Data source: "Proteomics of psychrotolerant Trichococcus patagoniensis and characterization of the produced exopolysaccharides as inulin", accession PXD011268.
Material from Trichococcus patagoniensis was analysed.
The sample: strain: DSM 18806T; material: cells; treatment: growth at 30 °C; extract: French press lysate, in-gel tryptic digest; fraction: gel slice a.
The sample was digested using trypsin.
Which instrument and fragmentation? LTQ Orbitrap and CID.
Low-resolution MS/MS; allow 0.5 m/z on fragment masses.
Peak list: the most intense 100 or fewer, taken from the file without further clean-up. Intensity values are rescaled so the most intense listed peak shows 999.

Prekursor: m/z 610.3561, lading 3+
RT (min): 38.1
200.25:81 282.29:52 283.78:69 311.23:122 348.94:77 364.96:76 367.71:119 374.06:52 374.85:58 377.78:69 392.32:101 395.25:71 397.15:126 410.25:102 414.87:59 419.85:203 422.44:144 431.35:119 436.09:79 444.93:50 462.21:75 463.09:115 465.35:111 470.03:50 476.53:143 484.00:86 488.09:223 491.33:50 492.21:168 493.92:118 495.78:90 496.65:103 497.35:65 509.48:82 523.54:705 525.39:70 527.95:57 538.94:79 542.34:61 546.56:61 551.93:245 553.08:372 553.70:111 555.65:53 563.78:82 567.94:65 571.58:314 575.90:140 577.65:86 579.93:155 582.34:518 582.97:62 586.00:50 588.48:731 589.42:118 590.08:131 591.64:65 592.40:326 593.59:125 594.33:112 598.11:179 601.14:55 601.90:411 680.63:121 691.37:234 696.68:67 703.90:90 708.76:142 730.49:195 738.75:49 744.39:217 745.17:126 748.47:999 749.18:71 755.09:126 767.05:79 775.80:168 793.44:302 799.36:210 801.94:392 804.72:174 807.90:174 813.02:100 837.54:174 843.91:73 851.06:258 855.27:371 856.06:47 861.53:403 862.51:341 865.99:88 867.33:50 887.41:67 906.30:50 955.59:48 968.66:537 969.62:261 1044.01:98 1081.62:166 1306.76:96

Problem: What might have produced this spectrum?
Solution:
- NIDRVVGTIIGSEISKK: near certain, 99%

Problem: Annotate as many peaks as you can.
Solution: 748.47 y7, 968.66 b9, 861.53 y8, 801.94 y15 2+, 855.27 b8, 969.62 b9 iso1, 691.37 y6, 488.09 y9 2+, 744.39 y14 2+, 730.49 y7-H2O, 1081.62 b10, 431.35 y8 2+, 496.65 y14 3+, 200.25 a2, 377.78 b7 2+, 374.85 y7 2+

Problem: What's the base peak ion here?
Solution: That peak, m/z 748.47, is y7: the last 7 residues (GSEISKK), charge 1+.